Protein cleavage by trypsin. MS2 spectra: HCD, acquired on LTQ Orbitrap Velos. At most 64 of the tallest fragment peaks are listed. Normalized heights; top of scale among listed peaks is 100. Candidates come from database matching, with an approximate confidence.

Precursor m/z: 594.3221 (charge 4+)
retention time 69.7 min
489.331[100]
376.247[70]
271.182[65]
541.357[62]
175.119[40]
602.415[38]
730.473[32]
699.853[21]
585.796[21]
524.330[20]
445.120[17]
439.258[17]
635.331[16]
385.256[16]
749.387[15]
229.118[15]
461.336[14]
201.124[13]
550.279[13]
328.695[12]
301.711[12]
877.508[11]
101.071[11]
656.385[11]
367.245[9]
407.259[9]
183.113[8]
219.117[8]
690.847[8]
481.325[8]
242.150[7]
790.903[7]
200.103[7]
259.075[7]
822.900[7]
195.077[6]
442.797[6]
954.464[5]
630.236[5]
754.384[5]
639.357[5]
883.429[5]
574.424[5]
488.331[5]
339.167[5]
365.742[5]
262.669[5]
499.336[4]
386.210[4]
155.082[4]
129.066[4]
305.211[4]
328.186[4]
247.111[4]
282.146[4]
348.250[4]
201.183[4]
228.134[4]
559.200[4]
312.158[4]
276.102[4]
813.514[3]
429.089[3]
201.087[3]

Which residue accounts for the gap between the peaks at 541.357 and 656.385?
That is a gap of 115.028, so it matches aspartate (D) (residue mass 115.027).

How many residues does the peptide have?
The peptide has 19 residues.

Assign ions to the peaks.
- y1, 175.119
- y4, 541.357
- y4²⁺, 271.182
- y5, 656.385
- y5²⁺, 328.695
- y6²⁺, 386.210
- y10²⁺, 550.279
- y11²⁺, 585.796
- y12²⁺, 635.331
- y13²⁺, 699.853
- y14²⁺, 749.387
- y15²⁺, 822.900
- b1, 376.247
- b2, 489.331
- b3, 602.415
- b4, 730.473
- b5, 877.508
- y4-NH3, 524.330
- y4-NH3²⁺, 262.669
- y5-NH3, 639.357
- y6-NH3, 754.384
- y7-NH3, 883.429
- y8-NH3, 954.464
- y13-H2O²⁺, 690.847
- y15-CH4SO²⁺, 790.903
- b5-CH4SO, 813.514
- a2, 461.336
- a3, 574.424
- internal AG, 129.066
- internal AGA, 200.103
- internal AE, 201.087
- internal VE-CO, 201.124
- internal M[Oxidation]V-CO, 219.117
- internal VAG, 228.134
- internal VE, 229.118
- internal LQ, 242.150
- internal M[Oxidation]V, 247.111
- internal QM[Oxidation], 276.102
- internal VEV, 328.186
- internal PLR, 367.245
- imm Q, 101.071
- intact tag, 305.211

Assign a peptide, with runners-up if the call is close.
[iTRAQ8plex]-ALLQM[Oxidation]VEVAGAAEDDPLRR
Certainty: 99%
Other candidates: none

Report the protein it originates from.
Anion exchange protein 2 (Slc4a2, P23347, Rattus norvegicus), residues 656 to 674.

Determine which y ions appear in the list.
y1, y4, y5, y6, y10, y11, y12, y13, y14 and y15.

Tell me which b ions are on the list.
b1, b2, b3, b4 and b5.